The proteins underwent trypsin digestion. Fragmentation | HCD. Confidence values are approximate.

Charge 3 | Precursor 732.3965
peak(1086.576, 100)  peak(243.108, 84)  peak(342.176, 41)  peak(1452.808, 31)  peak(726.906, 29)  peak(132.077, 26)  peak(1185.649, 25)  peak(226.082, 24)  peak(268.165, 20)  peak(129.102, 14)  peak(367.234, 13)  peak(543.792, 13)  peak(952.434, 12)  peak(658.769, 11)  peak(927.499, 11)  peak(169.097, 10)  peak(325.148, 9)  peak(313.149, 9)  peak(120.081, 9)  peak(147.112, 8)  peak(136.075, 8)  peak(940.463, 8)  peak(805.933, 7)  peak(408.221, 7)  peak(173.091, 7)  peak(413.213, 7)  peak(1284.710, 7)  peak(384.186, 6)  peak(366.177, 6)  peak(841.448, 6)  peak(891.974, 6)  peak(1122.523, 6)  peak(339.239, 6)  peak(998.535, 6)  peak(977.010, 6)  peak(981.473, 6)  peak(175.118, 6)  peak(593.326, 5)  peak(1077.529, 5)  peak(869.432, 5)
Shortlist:
1. NQVATASAPAVVPSGD(me)KIGEAAK 15%
2. NQVATASAPAVVPSGDKIGE(me)AAK 15%
3. NQVATASAPAVVPSGDK(me)IGEAAK 5%
These differ only in where the modification sits.
Observed mass: 2194.168 Da
Peaks accounted for (top candidate): 129.102 (y1-H2O), 147.112 (y1), 169.097 (int AP), 173.091 (int AT), 226.082 (b2-NH3), 243.108 (b2), 268.165 (int PAV), 325.148 (b3-NH3), 342.176 (b3), 367.234 (int PAVV), 413.213 (b4), 543.792 (y11++), 593.326 (y12++), 726.906 (y15++), 805.933 (y17++), 841.448 (y18++), 891.974 (y19++), 927.499 (y20++), 1086.576 (y11), 1185.649 (y12), 1284.710 (y13), 1452.808 (y15)